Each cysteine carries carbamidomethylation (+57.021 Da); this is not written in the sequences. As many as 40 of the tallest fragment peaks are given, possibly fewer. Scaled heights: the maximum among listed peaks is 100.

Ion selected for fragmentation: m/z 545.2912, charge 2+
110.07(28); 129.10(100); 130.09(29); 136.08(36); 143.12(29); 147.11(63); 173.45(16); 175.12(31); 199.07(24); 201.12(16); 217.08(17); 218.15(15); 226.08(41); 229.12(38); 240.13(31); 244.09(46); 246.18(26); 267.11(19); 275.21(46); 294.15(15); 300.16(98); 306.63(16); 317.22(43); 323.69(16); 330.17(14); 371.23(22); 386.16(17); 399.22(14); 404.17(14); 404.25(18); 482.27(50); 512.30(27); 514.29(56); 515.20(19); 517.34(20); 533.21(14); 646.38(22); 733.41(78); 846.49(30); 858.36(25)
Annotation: 129.10 is y1-H2O, 130.09 is y1-NH3, 147.11 is y1, 226.08 is b2-H2O, 244.09 is b2, 275.21 is y2, 330.17 is int LSE, 371.23 is int IEK, 404.25 is y3, 517.34 is y4, 646.38 is y5, 733.41 is y6, 846.49 is y7
Proposed sequence: ENLSEIEKK
Confidence in the match: 99%
Elemental formula: C46H80N12O18 | Share of listed intensity explained: 41% | Taxon: Fusobacterium nucleatum

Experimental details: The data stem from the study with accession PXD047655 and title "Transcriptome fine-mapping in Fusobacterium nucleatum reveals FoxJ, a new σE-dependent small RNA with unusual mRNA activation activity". The sample was sourced from Fusobacterium nucleatum subsp. nucleatum ATCC 23726. Conditions of this sample: strain: ATCC 23726; material: cells; genome: NZ_CP028109.1. Digestion was done with trypsin. Acquisition: HCD on Orbitrap Fusion.